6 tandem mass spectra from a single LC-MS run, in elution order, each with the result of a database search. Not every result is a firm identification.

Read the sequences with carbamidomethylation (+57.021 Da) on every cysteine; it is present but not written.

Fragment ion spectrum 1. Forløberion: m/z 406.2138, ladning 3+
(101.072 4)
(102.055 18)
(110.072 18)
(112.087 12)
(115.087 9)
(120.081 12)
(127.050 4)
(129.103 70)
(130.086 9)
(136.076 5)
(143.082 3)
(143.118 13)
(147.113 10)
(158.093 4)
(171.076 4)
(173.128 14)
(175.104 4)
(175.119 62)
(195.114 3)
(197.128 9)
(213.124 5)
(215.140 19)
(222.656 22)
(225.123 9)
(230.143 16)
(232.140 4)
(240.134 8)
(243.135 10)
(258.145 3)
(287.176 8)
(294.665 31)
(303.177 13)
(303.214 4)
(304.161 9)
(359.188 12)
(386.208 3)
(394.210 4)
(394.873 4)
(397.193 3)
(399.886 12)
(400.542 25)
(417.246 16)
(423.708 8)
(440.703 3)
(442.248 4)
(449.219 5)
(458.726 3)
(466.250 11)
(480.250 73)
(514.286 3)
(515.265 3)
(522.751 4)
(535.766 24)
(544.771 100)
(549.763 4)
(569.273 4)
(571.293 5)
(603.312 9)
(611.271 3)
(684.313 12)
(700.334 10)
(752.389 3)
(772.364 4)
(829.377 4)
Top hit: KELEEERAGR, 99%
Precursor mass error: -1.0 ppm
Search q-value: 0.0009
From protein: Nuclear mitotic apparatus protein 1 (NUMA1, Q14980)
Stretches of unproven order: none
Peak labels: y1 at 175.119 | y2 at 232.140 | y3 at 303.177 | y4^2 at 230.143 | y5^2 at 294.665 | y6^2 at 359.188 | y7^2 at 423.708 | y8^2 at 480.250 | y9^2 at 544.771 | b2 at 258.145 | y1-17 at 158.093 | y4-17 at 442.248 | y5-17 at 571.293 | y6-17 at 700.334 | y7-17 at 829.377 | y9-18^2 at 535.766 | b2-18 at 240.134 | b7-17^2 at 449.219 | precursor-17^3 at 400.542 | int(EL-28) at 215.140 | int(EL-18) at 225.123 | int(EL) at 243.135 | imm. E at 102.055 | imm. R-17 at 112.087

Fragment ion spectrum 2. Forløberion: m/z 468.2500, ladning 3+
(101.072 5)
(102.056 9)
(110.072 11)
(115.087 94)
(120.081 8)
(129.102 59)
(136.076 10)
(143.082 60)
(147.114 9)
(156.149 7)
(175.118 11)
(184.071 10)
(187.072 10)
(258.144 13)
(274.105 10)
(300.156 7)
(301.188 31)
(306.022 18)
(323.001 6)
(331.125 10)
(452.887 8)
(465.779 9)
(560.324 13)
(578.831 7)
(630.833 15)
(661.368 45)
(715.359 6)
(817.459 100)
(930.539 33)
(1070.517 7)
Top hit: AAGSGELGVTMKGPK, 99%
Precursor mass error: -0.3 ppm
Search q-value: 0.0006
From protein: Filamin-B (FLNB, O75369)
Stretches of unproven order: G3-E6, G8-V9, M11-K12, G13-P14
Peak labels: y1 at 147.114 | y3 at 301.188 | y5 at 560.324 | y6 at 661.368 | y8 at 817.459 | y9 at 930.539 | y9^2 at 465.779 | y13^2 at 630.833 | b2 at 143.082 | y1-18 at 129.102 | a2 at 115.087 | int(GE) at 187.072 | int(GVT) at 258.144 | int(SGE) at 274.105 | int(GEL) at 300.156 | int(GSGE) at 331.125 | imm. E at 102.056

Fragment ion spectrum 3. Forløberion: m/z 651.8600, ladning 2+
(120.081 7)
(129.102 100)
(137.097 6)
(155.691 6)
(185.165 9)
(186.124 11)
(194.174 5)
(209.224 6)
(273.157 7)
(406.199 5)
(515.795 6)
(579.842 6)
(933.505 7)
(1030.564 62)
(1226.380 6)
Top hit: SGKPGPFLLSGSR, 75%
Peak labels: y4 at 406.199 | y9 at 933.505 | y10 at 1030.564 | y10^2 at 515.795 | y11^2 at 579.842 | b3 at 273.157 | int(GK) at 186.124 | imm. F at 120.081

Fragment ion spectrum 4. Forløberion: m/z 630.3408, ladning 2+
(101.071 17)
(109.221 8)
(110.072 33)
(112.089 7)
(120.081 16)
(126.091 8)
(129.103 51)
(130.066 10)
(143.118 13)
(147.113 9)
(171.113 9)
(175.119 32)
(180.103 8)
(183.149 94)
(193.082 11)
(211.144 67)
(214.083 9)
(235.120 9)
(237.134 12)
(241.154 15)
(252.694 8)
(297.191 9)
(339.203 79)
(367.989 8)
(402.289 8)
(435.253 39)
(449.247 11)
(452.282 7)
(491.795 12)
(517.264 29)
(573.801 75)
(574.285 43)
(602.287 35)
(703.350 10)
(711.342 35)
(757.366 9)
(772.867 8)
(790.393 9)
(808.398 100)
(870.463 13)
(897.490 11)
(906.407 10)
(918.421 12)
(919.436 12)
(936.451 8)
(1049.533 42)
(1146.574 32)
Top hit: IPLQPHGPGLGSS, 99%
Precursor mass error: +0.0 ppm
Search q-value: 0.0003
From protein: Organic anion transporter 3 (SLC22A8, Q8TCC7)
Stretches of unproven order: P8-G9, L10-G11
Peak labels: y2 at 193.082 | y6 at 517.264 | y7 at 574.285 | y8 at 711.342 | y9 at 808.398 | y10 at 936.451 | y11 at 1049.533 | y12 at 1146.574 | y12^2 at 573.801 | b2 at 211.144 | b4 at 452.282 | b9 at 897.490 | b9^2 at 449.247 | y9-18 at 790.393 | y10-17 at 919.436 | b4-17 at 435.253 | a2 at 183.149 | int(GL-28) at 143.118 | int(GL) at 171.113 | int(PH) at 235.120 | int(PLQ) at 339.203 | imm. Q at 101.071 | imm. H at 110.072

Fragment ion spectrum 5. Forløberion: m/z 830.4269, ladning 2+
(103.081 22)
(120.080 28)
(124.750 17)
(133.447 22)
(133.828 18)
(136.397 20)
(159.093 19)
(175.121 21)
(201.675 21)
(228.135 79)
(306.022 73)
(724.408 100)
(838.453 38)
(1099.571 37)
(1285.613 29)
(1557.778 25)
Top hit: LNFWNFNPNPLQR, 90%
Precursor mass error: +4.5 ppm
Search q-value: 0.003
From protein: Sodium-coupled monocarboxylate transporter 1 (SLC5A8, Q8N695)
Stretches of unproven order: L1-N2, F3-W4, N5-F6, P8-Q12
Peak labels: y1 at 175.121 | y6 at 724.408 | y7 at 838.453 | y9 at 1099.571 | b2 at 228.135 | imm. F at 120.080 | imm. W at 159.093

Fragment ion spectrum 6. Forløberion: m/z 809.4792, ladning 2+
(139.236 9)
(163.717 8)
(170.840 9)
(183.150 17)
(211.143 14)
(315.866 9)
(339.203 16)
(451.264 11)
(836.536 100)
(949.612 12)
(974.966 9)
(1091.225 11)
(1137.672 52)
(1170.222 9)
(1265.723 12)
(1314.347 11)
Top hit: AAPLQGMLPGLLAPLR, 90%
Precursor mass error: +0.1 ppm
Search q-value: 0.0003
From protein: Collagen alpha-3(VI) chain (COL6A3, P12111)
Stretches of unproven order: A1-L4, G6-M7, P9-R16
Peak labels: y8 at 836.536 | y9 at 949.612 | y11 at 1137.672 | y12 at 1265.723 | int(PL-28) at 183.150 | int(PL) at 211.143 | int(PLQ) at 339.203

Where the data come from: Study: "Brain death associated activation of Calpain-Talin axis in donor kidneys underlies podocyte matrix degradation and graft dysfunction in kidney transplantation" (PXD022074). The analysed material came from Homo sapiens. Sample details: run type: fraction series; material: kidney cortex biopsy, pooled; fraction: gel slice 04. Digestion protease: trypsin. Instrument = Q Exactive HF.